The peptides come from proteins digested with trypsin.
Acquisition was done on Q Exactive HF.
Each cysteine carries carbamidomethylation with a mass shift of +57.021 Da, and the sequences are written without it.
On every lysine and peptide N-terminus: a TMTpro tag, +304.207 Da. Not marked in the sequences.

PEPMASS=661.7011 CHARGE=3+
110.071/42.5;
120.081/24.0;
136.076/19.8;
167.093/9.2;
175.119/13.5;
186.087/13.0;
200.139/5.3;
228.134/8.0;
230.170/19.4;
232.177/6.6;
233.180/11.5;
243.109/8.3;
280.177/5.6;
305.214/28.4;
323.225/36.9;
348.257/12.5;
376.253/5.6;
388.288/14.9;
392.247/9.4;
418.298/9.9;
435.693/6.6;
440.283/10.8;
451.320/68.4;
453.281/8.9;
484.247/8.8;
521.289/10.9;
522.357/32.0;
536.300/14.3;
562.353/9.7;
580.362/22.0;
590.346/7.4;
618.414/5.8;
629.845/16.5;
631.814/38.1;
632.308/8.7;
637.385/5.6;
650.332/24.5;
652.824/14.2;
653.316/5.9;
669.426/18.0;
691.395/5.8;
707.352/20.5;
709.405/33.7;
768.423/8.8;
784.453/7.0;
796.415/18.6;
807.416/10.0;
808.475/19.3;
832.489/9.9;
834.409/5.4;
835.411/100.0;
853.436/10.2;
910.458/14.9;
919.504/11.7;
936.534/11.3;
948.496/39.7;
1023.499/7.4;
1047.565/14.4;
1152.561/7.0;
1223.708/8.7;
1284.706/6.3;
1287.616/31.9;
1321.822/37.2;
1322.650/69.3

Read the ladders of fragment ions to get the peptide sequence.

Precursor at m/z 661.7011 and 3+, hence neutral mass 1982.081 Da.

From a start of water plus a proton (19.018), the y ions read from the C-terminal end:
y1 451.320: +432.302 = K(+304.21)
y2 580.362: +129.042 = E
y3 709.405: +129.043 = E
y4 808.475: +99.070 = V
y5 936.534: +128.059 = Q
Gap from the last y ion to MH+: 1046.55 = a gap (residues unknown)

b series, read from the N-terminus, beginning at a proton (1.007):
b1 392.247: +391.240 = S with the terminal +304.21
b2 521.289: +129.042 = E
b3 650.332: +129.043 = E
b4 707.352: +57.020 = G
b5 835.411: +128.059 = Q
b6 948.496: +113.085 = L/I
b7 1047.565: +99.069 = V

With a calculated mass of 1982.082 Da, SEEGQLVQVEEK is the matched peptide. Note that the steps do not separate L from I.

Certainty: firm, 99%
Ions assigned: 305.21 tag ion, 392.25 b1, 451.32 y1, 521.29 b2, 562.35 y2-H2O, 580.36 y2, 650.33 b3, 691.40 y3-H2O, 707.35 b4, 709.41 y3, 807.42 a5, 808.48 y4, 835.41 b5, 919.50 y5-NH3, 936.53 y5, 948.50 b6, 1047.57 b7